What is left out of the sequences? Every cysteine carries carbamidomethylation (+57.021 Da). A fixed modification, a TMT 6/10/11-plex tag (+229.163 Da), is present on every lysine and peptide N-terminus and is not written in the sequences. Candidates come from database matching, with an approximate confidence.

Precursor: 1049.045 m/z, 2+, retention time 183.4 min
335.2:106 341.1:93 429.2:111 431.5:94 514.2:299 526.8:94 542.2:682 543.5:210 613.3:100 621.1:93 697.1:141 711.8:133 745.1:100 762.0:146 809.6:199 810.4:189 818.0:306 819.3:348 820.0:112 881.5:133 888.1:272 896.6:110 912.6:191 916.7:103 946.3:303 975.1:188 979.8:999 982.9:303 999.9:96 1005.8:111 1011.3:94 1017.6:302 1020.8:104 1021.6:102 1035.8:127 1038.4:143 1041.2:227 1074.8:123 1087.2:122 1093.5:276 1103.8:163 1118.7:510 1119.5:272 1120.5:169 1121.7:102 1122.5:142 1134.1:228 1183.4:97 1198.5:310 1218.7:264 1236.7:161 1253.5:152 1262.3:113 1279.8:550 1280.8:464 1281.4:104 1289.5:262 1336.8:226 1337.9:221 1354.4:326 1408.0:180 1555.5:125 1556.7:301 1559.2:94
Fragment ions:
- y8+, 818.0
- y10+ +NW, 1118.7
- y15+, 1555.5
- b3+ +AAG, 429.2
- b4+ +L, 542.2
- b7+ +PGI, 809.6
- b9+ +AV, 979.8
- b11+ +NW, 1279.8
- b12+ +G, 1336.8
- y10+ M+1, 1119.5
- b11+ M+1, 1280.8
- b12+ M+1, 1337.9
Call: AAGLPGIAVNWGPWGDVGM (leaning, 80%)

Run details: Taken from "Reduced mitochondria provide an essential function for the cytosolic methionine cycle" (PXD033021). This sample is of Paratrimastix pyriformis origin. Experimental condition: material: cells; tmt channels: differential centrifugation subcellular fractions (LOPIT). Digestion of the proteins employed trypsin. MS2 spectra: CID, acquired on Orbitrap Fusion. Fragment masses are of low resolution, good to about 0.5 m/z.